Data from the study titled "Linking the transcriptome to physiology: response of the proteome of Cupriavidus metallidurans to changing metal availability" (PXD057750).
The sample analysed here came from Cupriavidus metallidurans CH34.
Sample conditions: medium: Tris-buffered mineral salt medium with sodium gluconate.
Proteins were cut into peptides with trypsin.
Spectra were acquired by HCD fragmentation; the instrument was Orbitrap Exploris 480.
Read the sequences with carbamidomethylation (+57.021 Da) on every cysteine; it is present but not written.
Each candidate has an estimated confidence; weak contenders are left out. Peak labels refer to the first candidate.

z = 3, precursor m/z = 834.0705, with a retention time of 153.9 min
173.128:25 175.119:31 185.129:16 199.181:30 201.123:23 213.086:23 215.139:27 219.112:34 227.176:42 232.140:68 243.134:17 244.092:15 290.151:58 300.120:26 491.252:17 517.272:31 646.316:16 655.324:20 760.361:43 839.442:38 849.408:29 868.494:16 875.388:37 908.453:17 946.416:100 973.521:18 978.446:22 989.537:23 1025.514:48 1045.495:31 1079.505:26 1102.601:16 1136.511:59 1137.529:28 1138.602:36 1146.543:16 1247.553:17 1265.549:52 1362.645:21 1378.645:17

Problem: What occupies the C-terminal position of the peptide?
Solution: R = arginine.

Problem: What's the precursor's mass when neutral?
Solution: (m/z − 1.00728) × 3 = 2499.190 Da.

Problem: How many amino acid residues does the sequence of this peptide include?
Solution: Its length is 23 residues.

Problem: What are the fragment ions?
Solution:
175.119 → y1
232.140 → y2
517.272 → y5
646.316 → y6
760.361 → y7
875.388 → y8
946.416 → y9
1045.495 → y10
1146.543 → y11
243.134 → b2
655.324 → b6
839.442 → b8
1025.514 → b9
1138.602 → b10
215.139 → a2
173.128 → LS-CO internal
185.129 → LA internal
201.123 → LS internal
244.092 → NE internal

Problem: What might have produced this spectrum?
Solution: {"ELAGHFLAWLSETVADNEGLDGR": 0.90}

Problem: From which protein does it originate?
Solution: JmjC domain-containing protein (Rmet_1072, Q1LPG8), residues 204 to 226.